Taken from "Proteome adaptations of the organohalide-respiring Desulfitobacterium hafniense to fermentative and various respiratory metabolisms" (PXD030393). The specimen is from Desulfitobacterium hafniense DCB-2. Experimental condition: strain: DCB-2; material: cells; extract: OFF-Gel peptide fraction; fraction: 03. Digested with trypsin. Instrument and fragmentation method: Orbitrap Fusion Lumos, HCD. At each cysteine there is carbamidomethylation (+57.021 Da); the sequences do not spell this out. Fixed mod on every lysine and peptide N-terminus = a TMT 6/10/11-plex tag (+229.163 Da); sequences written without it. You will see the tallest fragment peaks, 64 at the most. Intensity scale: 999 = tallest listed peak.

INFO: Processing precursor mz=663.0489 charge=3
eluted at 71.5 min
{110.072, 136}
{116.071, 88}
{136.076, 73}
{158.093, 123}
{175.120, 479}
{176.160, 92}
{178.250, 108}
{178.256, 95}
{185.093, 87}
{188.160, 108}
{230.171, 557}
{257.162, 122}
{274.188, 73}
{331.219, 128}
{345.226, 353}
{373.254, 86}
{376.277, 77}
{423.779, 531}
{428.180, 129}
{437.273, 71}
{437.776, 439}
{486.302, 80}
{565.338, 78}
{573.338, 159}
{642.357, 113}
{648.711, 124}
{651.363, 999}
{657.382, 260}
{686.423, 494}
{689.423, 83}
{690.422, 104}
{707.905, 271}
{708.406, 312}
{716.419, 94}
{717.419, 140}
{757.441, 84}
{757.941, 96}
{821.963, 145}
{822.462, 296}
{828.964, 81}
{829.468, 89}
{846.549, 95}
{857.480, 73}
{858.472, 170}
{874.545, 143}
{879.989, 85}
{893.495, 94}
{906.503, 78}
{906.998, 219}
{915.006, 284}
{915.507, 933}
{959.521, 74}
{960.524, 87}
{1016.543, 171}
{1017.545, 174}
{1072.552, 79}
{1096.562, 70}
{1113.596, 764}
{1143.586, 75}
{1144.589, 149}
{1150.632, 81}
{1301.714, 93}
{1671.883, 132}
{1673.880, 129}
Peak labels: 175.120 [y1 +R] | 274.188 [y2 +V] | 345.226 [y3 +A] | 573.338 [y5 +VQ[Deamidated]] | 686.423 [y6 +I] | 858.472 [y8 +GD] | 959.521 [y9 +T] | 1016.543 [y10 +G] | 1113.596 [y11 +P] | 828.964 [y14²⁺ +KGE] | 331.219 [b1 +T] | 373.254 [b3²⁺ +KG] | 874.545 [b4 +E] | 437.776 [b4²⁺] | 486.302 [b5²⁺ +P] | 565.338 [b7²⁺ +GT] | 1301.714 [b9 +GD] | 651.363 [b9²⁺] | 707.905 [b10²⁺ +I] | 757.441 [b11²⁺ +V] | 821.963 [b12²⁺ +Q[Deamidated]] | 857.480 [b13²⁺ +A] | 158.093 [y1-NH3] | 257.162 [y2-NH3] | 1096.562 [y11-NH3] | 642.357 [b9-H2O²⁺] | 846.549 [a4] | 428.180 [PGTGD internal] | 230.171 [whole tag] | 708.406 [b10²⁺+i] | 757.941 [b11²⁺+i] | 829.468 [y14²⁺+i] | 960.524 [y9+i] | 1017.545 [y10+i]
Proposed peptide: TKGEPGTGDIVQ[Deamidated]AVR [0.99]
Modified residues: deamidation on Q12; Monoisotopic mass: 1986.1151 Da; Error: +4.9 ppm; Intensity explained: 60%; Bond coverage: 12 of 14; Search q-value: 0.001; Source protein: Pyridoxal 5'-phosphate synthase subunit PdxS (pdxS, B8FZR3); Residues: 147-161; Species: Desulfitobacterium hafniense; Order not fixed by the main ion series: K2-G3, G8-D9